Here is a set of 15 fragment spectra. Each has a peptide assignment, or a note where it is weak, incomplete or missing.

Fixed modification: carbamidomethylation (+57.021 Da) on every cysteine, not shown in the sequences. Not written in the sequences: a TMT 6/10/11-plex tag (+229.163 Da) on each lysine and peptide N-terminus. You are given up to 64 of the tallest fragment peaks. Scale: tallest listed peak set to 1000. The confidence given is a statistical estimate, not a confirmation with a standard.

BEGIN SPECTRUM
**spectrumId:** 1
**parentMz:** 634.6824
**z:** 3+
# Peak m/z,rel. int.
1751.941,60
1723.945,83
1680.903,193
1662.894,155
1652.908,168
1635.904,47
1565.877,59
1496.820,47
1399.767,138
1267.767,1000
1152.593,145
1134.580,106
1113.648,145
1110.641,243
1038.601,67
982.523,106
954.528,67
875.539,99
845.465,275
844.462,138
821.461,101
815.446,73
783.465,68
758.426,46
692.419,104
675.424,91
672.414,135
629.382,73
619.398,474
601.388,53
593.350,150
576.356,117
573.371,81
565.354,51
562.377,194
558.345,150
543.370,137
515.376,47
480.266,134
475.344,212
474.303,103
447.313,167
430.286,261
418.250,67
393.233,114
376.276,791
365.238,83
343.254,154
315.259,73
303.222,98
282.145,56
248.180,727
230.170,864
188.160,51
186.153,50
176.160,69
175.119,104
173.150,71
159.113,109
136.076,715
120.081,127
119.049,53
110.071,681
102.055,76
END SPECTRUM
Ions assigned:
Imm-E: 102.055
Imm-H: 110.071
Imm-F: 120.081
y1+: 175.119
tag ion: 230.170
b2+: 430.286
y4+: 474.303
b3+: 558.345
y5+: 573.371
a4+: 601.388
b4+: 629.382
y6-H2O+: 692.419
b5+: 758.426
b6+: 815.446
Ranking:
- SLQAEGFNNHVLSVR selected as M+2, very likely

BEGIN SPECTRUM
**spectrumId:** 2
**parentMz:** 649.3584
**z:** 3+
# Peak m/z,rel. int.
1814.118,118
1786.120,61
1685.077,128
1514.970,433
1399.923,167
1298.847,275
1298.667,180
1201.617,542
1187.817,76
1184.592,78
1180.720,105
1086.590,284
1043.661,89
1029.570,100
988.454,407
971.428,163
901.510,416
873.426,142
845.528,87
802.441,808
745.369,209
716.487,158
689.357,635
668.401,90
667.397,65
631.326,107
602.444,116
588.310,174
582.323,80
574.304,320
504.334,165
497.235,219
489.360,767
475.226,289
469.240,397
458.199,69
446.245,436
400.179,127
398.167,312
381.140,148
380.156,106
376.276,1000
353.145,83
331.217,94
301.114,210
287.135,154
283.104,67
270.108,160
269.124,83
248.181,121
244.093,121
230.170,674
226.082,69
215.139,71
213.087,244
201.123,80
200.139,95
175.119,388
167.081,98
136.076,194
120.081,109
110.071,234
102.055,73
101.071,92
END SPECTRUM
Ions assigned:
Imm-Q: 101.071
Imm-E: 102.055
tag ion: 230.170
internal N(+0.98)QG: 301.114
b1+: 331.217
y1+: 376.276
b2+: 446.245
y2+: 489.360
b3+: 574.304
y3+: 602.444
b4+: 631.326
y4+: 716.487
b5+: 745.369
y5+: 845.528
b6+: 873.426
b7-NH3+: 971.428
b7+: 988.454
Ranking:
- TN(+0.98)QGNQDLENLIK, near certain

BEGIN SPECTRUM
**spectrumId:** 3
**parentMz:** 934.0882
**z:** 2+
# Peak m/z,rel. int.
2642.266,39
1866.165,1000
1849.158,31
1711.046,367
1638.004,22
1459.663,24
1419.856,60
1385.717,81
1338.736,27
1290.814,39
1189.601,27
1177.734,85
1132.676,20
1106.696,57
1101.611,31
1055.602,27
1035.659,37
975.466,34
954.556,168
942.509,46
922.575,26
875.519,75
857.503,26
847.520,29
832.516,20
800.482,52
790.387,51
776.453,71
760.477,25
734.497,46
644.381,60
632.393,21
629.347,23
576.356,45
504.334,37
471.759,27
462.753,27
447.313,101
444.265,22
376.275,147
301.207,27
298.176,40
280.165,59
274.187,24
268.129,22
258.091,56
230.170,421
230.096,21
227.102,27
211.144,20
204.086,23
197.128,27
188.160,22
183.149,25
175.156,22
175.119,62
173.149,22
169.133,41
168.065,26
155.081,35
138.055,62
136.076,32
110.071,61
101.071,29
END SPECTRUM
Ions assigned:
tag ion: 230.170
y1+: 376.275
y2+: 447.313
y3+: 576.356
b2+: 734.497
y5+: 760.477
b4+: 922.575
b5+: 1035.659
b6+: 1106.696
y9+: 1132.676
b7+: 1177.734
b8+: 1290.814
b9+: 1419.856
p+: 1866.165
Ranking:
- FKSTIAALEAK selected as M+1, near certain

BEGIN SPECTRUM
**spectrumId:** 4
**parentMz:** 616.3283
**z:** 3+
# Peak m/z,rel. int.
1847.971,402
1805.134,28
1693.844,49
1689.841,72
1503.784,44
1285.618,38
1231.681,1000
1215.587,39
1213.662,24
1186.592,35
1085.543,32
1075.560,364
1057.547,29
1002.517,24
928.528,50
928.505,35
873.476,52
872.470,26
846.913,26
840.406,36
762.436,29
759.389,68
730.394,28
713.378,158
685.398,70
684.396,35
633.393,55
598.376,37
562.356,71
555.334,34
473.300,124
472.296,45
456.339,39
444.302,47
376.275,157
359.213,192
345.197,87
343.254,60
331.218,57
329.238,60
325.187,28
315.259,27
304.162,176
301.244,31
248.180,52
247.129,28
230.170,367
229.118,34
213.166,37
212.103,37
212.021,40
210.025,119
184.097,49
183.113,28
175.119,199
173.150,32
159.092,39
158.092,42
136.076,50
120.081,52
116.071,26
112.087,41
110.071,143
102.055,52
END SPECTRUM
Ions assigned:
Imm-E: 102.055
Imm-R-NH3: 112.087
Imm-W: 159.092
tag ion: 230.170
b1+: 345.197
y1+: 376.275
a2+: 473.300
y2+: 562.356
y3+: 633.393
b4+: 713.378
y4+: 762.436
b6-NH3+: 840.406
a8+: 1057.547
b8+: 1085.543
b10+: 1285.618
Ranking:
- N(+0.98)RPDSGVEEAWK, very likely

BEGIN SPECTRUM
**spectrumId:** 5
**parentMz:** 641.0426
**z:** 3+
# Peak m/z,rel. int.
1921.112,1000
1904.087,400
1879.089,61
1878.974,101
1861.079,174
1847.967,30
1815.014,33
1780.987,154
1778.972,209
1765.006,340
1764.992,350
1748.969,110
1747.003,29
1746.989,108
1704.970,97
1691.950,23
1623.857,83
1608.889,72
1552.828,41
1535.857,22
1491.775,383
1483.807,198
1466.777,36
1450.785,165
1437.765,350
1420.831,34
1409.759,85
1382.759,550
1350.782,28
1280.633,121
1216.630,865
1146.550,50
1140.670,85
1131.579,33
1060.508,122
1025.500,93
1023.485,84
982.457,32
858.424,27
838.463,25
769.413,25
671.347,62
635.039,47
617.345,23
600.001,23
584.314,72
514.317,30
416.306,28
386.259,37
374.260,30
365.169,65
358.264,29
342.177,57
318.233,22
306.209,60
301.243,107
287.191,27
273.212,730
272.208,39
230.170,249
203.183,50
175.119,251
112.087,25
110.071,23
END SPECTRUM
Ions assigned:
Imm-R-NH3: 112.087
y1+: 175.119
tag ion: 230.170
b1+: 287.191
a2+: 358.264
b2+: 386.259
b3+: 514.317
p-H2O+++: 635.039
b7+: 838.463
y9+: 1140.670
y11+: 1350.782
b11+: 1420.831
y13+: 1535.857
b14+: 1747.003
p+: 1921.112
Ranking:
- GVQGPP(+15.99)GPAGKP(+15.99)GRR, long shot

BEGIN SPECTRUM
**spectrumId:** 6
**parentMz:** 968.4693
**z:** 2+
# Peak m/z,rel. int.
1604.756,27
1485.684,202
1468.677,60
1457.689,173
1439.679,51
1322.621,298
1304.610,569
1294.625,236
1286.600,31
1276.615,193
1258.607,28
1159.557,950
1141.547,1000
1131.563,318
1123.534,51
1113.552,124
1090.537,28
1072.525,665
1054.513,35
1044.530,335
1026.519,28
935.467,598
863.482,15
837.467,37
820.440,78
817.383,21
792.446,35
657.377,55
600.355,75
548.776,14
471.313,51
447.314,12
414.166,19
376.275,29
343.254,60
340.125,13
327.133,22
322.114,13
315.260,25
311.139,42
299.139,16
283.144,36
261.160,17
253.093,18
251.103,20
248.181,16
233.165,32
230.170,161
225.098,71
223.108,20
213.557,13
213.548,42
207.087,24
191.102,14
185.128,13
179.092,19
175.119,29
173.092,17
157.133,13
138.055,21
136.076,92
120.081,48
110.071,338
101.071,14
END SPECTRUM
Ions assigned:
Imm-Q: 101.071
Imm-H: 110.071
Imm-F: 120.081
Imm-Y: 136.076
internal IA-CO: 157.133
y2-H2O+: 173.092
internal IA: 185.128
y2+: 191.102
internal HS-H2O: 207.087
internal SY-CO: 223.108
internal HS: 225.098
tag ion: 230.170
internal FI-CO: 233.165
internal SY: 251.103
internal DH: 253.093
internal FI: 261.160
internal YF-CO: 283.144
internal YY-CO: 299.139
internal YF: 311.139
a1+: 315.260
internal DHS-H2O: 322.114
internal YY: 327.133
internal DHS: 340.125
b1+: 343.254
internal SYY: 414.166
b2+: 471.313
b3+: 600.355
b4+: 657.377
a5+: 792.446
b5+: 820.440
b6+: 935.467
a7+: 1044.530
b7-H2O+: 1054.513
b7+: 1072.525
a8+: 1131.563
b8-H2O+: 1141.547
b8+: 1159.557
a9+: 1294.625
b9-H2O+: 1304.610
b9+: 1322.621
a10+: 1457.689
b10+: 1485.684
Ranking:
- LQEGYDHSYYFIAT, near certain

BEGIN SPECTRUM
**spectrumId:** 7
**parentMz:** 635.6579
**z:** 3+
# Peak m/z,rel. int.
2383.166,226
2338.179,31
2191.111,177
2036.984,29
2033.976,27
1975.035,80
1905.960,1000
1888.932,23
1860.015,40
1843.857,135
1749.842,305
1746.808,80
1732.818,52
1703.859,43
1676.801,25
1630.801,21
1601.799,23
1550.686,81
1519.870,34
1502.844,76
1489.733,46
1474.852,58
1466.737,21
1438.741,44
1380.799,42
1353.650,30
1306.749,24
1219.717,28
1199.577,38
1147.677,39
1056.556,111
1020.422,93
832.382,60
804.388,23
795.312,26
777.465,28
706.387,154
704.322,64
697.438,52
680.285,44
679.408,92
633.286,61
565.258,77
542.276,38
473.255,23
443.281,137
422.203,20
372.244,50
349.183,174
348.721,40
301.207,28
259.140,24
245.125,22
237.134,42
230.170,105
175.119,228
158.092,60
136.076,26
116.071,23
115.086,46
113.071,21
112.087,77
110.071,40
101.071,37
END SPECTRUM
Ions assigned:
Imm-Q: 101.071
Imm-R-NH3: 112.087
Imm-Y: 136.076
y1-NH3+: 158.092
y1+: 175.119
tag ion: 230.170
y2-NH3+: 259.140
y3-NH3+: 422.203
b3+: 473.255
b4+: 633.286
b5+: 704.322
y6+: 706.387
a6+: 804.388
b6+: 832.382
y9-NH3+: 1056.556
b9+: 1199.577
b11+: 1353.650
a12+: 1438.741
b12+: 1466.737
y13+: 1489.733
Ranking:
- GEGCAQPNRPGIYTR, near certain

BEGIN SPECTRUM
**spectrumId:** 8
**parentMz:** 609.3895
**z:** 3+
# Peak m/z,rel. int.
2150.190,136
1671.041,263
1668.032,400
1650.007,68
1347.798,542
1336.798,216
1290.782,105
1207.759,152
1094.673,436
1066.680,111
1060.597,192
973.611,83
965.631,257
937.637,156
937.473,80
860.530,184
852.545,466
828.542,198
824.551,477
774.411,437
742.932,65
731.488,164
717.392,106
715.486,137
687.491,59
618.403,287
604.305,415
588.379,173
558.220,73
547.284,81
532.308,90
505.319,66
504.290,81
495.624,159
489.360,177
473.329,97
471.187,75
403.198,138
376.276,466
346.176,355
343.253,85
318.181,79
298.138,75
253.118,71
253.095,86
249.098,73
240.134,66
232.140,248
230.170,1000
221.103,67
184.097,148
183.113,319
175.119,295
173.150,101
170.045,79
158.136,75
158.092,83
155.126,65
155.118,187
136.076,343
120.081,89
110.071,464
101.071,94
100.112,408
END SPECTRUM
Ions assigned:
Imm-Q: 101.071
Imm-H: 110.071
tag ion: 230.170
y1+: 376.276
y2+: 489.360
y3+: 618.403
a2+: 687.491
b2+: 715.486
y4+: 731.488
a3+: 824.551
b3+: 852.545
y5+: 860.530
a4+: 937.637
b4+: 965.631
y6+: 973.611
a5+: 1066.680
b5+: 1094.673
b6+: 1207.759
b7+: 1336.798
Ranking:
- KQHLEIELK selected as M+1, near certain

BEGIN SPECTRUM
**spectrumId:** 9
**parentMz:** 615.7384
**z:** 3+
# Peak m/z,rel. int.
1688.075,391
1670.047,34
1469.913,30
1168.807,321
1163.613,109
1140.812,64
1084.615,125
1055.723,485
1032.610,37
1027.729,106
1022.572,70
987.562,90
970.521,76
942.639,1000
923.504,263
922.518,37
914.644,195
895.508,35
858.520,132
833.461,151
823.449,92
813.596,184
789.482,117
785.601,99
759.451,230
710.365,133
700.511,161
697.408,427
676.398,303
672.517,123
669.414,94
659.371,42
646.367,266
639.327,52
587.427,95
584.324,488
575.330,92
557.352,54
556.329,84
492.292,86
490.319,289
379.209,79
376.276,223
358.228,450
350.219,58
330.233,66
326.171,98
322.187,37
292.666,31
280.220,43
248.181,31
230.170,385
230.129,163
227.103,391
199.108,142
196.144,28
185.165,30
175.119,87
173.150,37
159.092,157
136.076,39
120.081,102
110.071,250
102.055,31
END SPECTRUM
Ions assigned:
Imm-E: 102.055
Imm-W: 159.092
tag ion: 230.170
y1+: 376.276
y2+: 490.319
b1+: 587.427
y3-NH3+: 659.371
a2+: 672.517
y3+: 676.398
b2+: 700.511
a3+: 785.601
y4+: 789.482
b3+: 813.596
a4+: 914.644
b4+: 942.639
a5+: 1027.729
b5+: 1055.723
a6+: 1140.812
b6+: 1168.807
Ranking:
- KLLELLWNK selected as M+1, near certain

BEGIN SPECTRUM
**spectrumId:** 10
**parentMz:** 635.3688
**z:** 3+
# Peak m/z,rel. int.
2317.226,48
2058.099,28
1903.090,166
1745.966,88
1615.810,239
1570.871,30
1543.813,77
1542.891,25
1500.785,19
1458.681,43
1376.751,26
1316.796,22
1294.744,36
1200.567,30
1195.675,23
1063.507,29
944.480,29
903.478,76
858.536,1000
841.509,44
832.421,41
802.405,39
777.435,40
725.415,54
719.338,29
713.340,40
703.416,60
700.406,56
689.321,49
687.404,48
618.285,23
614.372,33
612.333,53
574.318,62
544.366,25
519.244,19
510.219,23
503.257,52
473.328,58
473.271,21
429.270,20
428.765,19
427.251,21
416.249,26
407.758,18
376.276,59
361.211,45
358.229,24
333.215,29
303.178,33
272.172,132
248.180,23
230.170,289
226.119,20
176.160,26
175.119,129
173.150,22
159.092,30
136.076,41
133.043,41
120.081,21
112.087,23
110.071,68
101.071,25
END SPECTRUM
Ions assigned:
Imm-H: 110.071
Imm-F: 120.081
tag ion: 230.170
a1+: 333.215
b1+: 361.211
y1+: 376.276
y2+: 473.328
y3+: 544.366
y7+: 1316.796
y9+: 1542.891
p+: 1903.090
Ranking:
- MPEMHFKAPK selected as M+1, likely

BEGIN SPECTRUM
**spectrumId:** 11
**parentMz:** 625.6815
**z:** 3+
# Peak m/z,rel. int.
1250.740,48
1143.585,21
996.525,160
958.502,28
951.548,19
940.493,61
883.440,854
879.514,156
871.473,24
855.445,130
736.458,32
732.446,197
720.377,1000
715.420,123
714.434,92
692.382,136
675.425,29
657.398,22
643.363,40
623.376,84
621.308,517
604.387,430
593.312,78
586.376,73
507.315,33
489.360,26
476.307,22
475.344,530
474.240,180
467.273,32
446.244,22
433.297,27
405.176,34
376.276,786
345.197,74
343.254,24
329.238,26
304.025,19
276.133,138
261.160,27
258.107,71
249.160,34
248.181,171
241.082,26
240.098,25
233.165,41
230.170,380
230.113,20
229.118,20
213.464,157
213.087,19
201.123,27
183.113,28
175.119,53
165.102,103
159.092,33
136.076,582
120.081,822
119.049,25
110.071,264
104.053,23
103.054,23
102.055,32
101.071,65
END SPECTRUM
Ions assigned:
Imm-Q: 101.071
Imm-E: 102.055
Imm-F: 120.081
Imm-Y: 136.076
internal EV-CO: 201.123
internal EV: 229.118
internal QE-CO: 230.113
tag ion: 230.170
internal IF-CO: 233.165
internal QE-H2O: 240.098
internal QE: 258.107
internal IF: 261.160
internal FQ: 276.133
b1+: 345.197
y1+: 376.276
internal FQE: 405.176
a2+: 446.244
b2+: 474.240
y2+: 475.344
y3-H2O+: 586.376
a3+: 593.312
y3+: 604.387
b3+: 621.308
a4+: 692.382
y4-H2O+: 714.434
y4-NH3+: 715.420
b4+: 720.377
y4+: 732.446
a5+: 855.445
y5+: 879.514
b5+: 883.440
b6+: 996.525
b7+: 1143.585
Ranking:
- DEFVYIFQEVK, near certain

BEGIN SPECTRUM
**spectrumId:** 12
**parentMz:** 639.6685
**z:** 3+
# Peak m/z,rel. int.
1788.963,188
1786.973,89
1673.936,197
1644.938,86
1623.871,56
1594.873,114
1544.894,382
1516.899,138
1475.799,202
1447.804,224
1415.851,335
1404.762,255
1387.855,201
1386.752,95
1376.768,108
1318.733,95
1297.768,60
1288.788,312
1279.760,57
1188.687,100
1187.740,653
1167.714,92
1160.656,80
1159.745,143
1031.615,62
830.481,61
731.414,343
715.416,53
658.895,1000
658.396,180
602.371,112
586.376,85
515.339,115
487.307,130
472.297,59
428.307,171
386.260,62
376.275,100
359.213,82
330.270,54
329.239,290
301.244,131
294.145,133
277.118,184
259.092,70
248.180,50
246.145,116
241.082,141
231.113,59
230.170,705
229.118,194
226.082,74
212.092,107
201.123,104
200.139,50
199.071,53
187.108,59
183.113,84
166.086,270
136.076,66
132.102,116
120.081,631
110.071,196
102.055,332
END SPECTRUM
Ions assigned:
Imm-E: 102.055
Imm-F: 120.081
y1+: 166.086
tag ion: 230.170
y2-H2O+: 277.118
b1+: 359.213
b2+: 472.297
b6+: 1188.687
a8+: 1376.768
b8-H2O+: 1386.752
b8+: 1404.762
a9+: 1447.804
b9+: 1475.799
Ranking:
- ELTEEKESAFEF, likely

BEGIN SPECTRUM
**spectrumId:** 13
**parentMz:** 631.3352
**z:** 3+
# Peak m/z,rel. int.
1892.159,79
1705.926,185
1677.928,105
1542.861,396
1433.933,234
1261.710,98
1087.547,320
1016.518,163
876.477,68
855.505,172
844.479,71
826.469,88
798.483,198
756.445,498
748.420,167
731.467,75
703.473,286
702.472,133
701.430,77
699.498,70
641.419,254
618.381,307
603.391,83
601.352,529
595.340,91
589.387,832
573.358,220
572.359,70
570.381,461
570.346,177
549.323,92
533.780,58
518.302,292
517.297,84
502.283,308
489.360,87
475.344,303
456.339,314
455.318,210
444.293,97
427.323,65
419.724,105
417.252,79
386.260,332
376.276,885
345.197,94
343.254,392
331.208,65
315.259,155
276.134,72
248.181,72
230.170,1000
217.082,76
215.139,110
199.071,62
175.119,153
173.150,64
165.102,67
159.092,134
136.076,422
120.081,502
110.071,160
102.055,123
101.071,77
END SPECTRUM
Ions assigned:
Imm-Q: 101.071
Imm-F: 120.081
y1+: 175.119
tag ion: 230.170
y3+: 331.208
y4+: 444.293
b3+: 502.283
a4+: 573.358
b4+: 601.352
y7+: 701.430
b5+: 748.420
y8+: 798.483
y9+: 855.505
Ranking:
- SQGVFQ(+0.98)CGPASVIGVR, toss-up
- SQGVFQCGPASVIGVR selected as M+1, long shot
Either deamidation, or the instrument picked a heavier isotope.

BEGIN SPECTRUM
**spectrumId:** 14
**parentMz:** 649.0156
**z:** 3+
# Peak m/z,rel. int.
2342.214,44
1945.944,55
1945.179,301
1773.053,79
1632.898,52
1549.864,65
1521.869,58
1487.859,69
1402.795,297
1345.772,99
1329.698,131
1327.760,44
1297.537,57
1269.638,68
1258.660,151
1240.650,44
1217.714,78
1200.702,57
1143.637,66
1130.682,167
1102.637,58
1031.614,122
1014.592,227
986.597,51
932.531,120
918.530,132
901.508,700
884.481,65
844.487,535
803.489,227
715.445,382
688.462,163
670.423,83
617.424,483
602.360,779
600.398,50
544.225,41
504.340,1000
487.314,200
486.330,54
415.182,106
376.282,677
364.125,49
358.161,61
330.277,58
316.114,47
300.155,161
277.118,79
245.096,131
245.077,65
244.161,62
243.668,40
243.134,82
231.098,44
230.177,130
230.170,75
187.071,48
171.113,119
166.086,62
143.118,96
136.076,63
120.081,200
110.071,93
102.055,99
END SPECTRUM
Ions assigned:
Imm-E: 102.055
Imm-F: 120.081
y1+: 166.086
tag ion: 230.170
y2-H2O+: 277.118
internal EDL: 358.161
b4-NH3+: 901.508
b4+: 918.530
b5-NH3+: 1014.592
b5+: 1031.614
b6+: 1130.682
b7+: 1217.714
b8-H2O+: 1327.760
b8+: 1345.772
b9+: 1402.795
a10+: 1521.869
b10+: 1549.864
b11-H2O+: 1632.898
Ranking:
- SKEDLVSQGFTEF, near certain

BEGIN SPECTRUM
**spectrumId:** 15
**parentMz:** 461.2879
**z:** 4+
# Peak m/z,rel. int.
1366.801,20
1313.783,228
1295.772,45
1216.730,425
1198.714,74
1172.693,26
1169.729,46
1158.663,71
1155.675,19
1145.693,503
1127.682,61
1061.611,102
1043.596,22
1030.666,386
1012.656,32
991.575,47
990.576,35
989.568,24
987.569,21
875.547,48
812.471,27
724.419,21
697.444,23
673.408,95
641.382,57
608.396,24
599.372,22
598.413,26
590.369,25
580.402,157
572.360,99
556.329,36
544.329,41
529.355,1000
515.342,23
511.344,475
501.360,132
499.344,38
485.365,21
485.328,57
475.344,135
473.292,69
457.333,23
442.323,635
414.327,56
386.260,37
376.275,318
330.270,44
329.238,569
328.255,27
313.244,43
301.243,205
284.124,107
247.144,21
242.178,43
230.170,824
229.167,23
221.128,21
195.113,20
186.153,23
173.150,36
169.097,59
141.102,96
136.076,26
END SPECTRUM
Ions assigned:
internal PA-CO: 141.102
internal PA: 169.097
tag ion: 230.170
internal PAD: 284.124
a1+: 301.243
b1+: 329.238
y1+: 376.275
a2+: 414.327
b2+: 442.323
y2-H2O+: 457.333
internal DK: 473.292
y2+: 475.344
a3+: 501.360
b3-H2O+: 511.344
b3+: 529.355
internal ADK: 544.329
internal KTN(-17.03): 556.329
y3+: 572.360
b4-H2O+: 608.396
internal PADK: 641.382
y4+: 673.408
b5+: 697.444
b6+: 812.471
y5-H2O+: 1012.656
y5+: 1030.666
y6-H2O+: 1127.682
y6+: 1145.693
b7+: 1169.729
y7-H2O+: 1198.714
y7+: 1216.730
y8-H2O+: 1295.772
y8+: 1313.783
Ranking:
- VLSPADKTN(-17.03)VK, likely

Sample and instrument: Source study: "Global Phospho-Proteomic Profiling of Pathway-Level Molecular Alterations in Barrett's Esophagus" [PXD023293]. The analysed material came from Homo sapiens. Pilot study mapping proteome and phosphoproteome changes in Barrett's esophagus lesions versus paired adjacent normal squamous tissue and biopsies from non-Barrett's patients. Two cohorts of ten biopsies each (discovery, deeply fractionated; validation, shallow) were TMT-multiplexed, with phosphopeptide enrichment. Enzyme: trypsin. Spectra were acquired on Q Exactive HF-X. These are deconvoluted peaks, so an ion of higher charge, the precursor included, can appear at its 1+ m/z.